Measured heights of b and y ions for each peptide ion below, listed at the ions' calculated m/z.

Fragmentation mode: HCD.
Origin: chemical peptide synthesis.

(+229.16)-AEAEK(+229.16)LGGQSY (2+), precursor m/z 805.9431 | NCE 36
182.081 = 110 [y1]
269.113 = 120 [y2]
301.207 = 739 [b1]
397.172 = 10 [y3]
430.250 = 999 [b2]
494.297 = 779 [b5++]
501.287 = 440 [b3]
550.839 = 559 [b6++]
579.350 = 450 [b7++]
607.861 = 470 [b8++]
624.299 = 30 [y6]
630.330 = 669 [b4]
671.890 = 779 [b9++]
715.406 = 380 [b10++]
981.557 = 240 [y7]
987.588 = 110 [b5]
1100.672 = 40 [b6]
1110.599 = 110 [y8]
1157.693 = 80 [b7]
1181.636 = 200 [y9]
1214.714 = 40 [b8]
1310.679 = 160 [y10]
1342.773 = 10 [b9]

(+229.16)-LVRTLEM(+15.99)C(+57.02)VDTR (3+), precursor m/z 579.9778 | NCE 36
175.119 = 110 [y1]
276.167 = 999 [y2]
299.716 = 30 [b3++]
343.254 = 30 [b1]
350.239 = 10 [b4++]
391.194 = 20 [y3]
406.781 = 10 [b5++]
442.323 = 20 [b2]
471.303 = 70 [b6++]
490.262 = 20 [y4]
544.820 = 20 [b7++]
624.836 = 30 [b8++]
650.293 = 40 [y5]
674.370 = 20 [b9++]
731.883 = 230 [b10++]
782.407 = 10 [b11++]
797.328 = 10 [y6]
926.371 = 10 [y7]
941.598 = 20 [b6]

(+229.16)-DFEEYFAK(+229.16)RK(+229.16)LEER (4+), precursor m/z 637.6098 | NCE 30
175.119 = 940 [y1]
304.162 = 999 [y2]
345.197 = 294 [b1]
600.029 = 823 [y10+++]
621.308 = 176 [b3]
643.044 = 294 [y11+++]
735.081 = 176 [y13+++]
748.759 = 705 [b12+++]
750.351 = 176 [b4]
791.773 = 705 [b13+++]

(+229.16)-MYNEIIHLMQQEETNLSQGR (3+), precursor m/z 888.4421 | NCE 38
175.119 = 110 [y1]
232.140 = 100 [y2]
360.199 = 100 [y3]
361.211 = 110 [b1]
447.231 = 140 [y4]
524.274 = 100 [b2]
560.315 = 100 [y5]
565.797 = 719 [b7++]
622.339 = 210 [b8++]
638.317 = 140 [b3]
674.358 = 110 [y6]
767.360 = 809 [b4]
775.406 = 150 [y7]
835.899 = 60 [y14++]
880.444 = 989 [b5]
904.448 = 220 [y8]
993.528 = 999 [b6]
1033.491 = 210 [y9]
1130.587 = 100 [b7]
1161.549 = 150 [y10]
1289.608 = 150 [y11]
1420.649 = 240 [y12]